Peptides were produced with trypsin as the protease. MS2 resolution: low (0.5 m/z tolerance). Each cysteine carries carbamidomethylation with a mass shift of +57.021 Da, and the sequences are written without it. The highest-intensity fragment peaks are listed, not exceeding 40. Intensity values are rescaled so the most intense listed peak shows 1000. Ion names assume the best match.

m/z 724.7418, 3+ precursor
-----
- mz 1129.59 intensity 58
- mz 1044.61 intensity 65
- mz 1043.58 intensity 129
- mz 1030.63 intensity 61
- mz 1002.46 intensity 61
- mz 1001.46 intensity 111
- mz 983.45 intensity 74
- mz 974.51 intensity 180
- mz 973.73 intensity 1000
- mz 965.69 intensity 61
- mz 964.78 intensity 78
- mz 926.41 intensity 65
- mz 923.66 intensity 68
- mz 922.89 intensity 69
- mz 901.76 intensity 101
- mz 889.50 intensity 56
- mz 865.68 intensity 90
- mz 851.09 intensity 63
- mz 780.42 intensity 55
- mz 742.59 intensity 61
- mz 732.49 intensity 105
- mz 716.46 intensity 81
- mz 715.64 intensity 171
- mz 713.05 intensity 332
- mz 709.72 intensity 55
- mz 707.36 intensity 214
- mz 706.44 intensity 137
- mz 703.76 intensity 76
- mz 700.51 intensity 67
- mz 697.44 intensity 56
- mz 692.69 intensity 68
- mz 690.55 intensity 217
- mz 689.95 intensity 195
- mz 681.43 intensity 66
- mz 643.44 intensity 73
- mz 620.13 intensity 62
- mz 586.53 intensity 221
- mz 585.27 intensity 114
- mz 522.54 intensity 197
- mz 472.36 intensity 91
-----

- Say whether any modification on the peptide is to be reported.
  The answer is no.

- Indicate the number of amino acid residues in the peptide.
  19 residues in total.

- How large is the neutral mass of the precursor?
  It is 2171.204 Da, since (m/z − 1.00728) × 3 gives that value.

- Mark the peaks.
  - y4, 472.36
- y9 2+, 522.54
- y5, 585.27
- y10 2+, 586.53
- y6, 732.49
- y13 2+, 742.59
- b15 2+, 851.09
- y15 2+, 865.68
- b16 2+, 901.76
- y16 2+, 922.89
- y17 2+, 973.73
- b9-H2O, 983.45
- b9, 1001.46
- b9 M+1, 1002.46
- y9, 1043.58
- y9 M+1, 1044.61
- b10, 1129.59

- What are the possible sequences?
  LLTDDMQALKPTLFITVPR
Confidence: confident